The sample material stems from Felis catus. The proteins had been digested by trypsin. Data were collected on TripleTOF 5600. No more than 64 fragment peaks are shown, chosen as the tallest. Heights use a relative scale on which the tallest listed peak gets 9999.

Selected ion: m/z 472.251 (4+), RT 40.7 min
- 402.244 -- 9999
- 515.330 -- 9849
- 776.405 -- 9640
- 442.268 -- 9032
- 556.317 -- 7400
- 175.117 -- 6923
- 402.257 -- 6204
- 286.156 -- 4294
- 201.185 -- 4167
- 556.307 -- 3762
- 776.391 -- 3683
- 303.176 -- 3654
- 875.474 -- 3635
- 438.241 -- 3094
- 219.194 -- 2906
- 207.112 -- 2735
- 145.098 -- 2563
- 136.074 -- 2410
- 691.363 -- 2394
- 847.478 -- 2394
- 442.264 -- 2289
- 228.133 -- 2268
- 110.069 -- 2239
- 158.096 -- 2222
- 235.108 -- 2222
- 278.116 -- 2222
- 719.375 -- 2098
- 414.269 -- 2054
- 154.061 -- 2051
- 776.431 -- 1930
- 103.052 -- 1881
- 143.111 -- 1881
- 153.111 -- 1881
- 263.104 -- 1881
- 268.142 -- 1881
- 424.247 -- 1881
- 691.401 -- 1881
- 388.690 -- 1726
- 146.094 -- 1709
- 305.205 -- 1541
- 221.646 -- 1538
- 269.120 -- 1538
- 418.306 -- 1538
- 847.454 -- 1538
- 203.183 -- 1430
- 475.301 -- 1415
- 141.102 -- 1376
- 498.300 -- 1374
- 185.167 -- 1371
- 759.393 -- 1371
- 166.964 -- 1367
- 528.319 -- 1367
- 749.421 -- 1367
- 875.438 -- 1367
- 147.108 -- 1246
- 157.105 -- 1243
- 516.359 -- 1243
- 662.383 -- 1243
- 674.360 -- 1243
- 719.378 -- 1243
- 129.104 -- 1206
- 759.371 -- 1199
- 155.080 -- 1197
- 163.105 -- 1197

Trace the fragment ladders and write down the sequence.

With a charge of 4+, the precursor at m/z 472.251 amounts to 1884.975 Da as a neutral molecule.

The y-ion series, read from the C-terminus, with a start of 19.018 (water plus a proton):
y1 175.117: +156.099 = R
y2 303.176: +128.059 = Q
y3 402.244: +99.068 = V
y4 515.330: +113.086 = L/I
y6 749.421: +234.091 = tentatively A + Y, or F + S, order unknown
Final y -> MH+: 1136.56 = an unread stretch

Series: b; read from: N-terminus; start: a proton (1.007):
b1 442.268: +441.261 = H with the terminal +304.21
b2 556.317: +114.049 = N
b3 719.378: +163.061 = Y
b4 776.405: +57.027 = G
b5 875.474: +99.069 = V

Joining the ladders at b 875.474 and y 749.421: 262.09 = tentatively D + F, or M + M, order unknown

These steps get as far as [+304.2054]-HNYGV(262.09 Da)(234.091 Da)LVQR, leaving the gaps open. Each L may be isoleucine.

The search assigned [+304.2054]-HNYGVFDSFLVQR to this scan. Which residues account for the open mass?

262.09 = FD (calculated 262.095)
234.091 = SF (calculated 234.100)
The whole peptide comes to 1884.979 Da, against 1884.975 measured.

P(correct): 99%
Fragment assignments: y3 = 402.244, y4 = 515.330, b4 = 776.405, b1 = 442.268, b2 = 556.317, y1 = 175.117, y2-17 = 286.156, y2 = 303.176, b5 = 875.474, b5(2+) = 438.241, internal SF-28 = 207.112, immonium Y = 136.074, a5 = 847.478, internal VQ = 228.133, immonium H = 110.069, internal SF = 235.108, internal NY = 278.116, a1 = 414.269, internal FD = 263.104, y4-17 = 498.300, a2 = 528.319, y6 = 749.421, b3 = 719.378, b4-17 = 759.371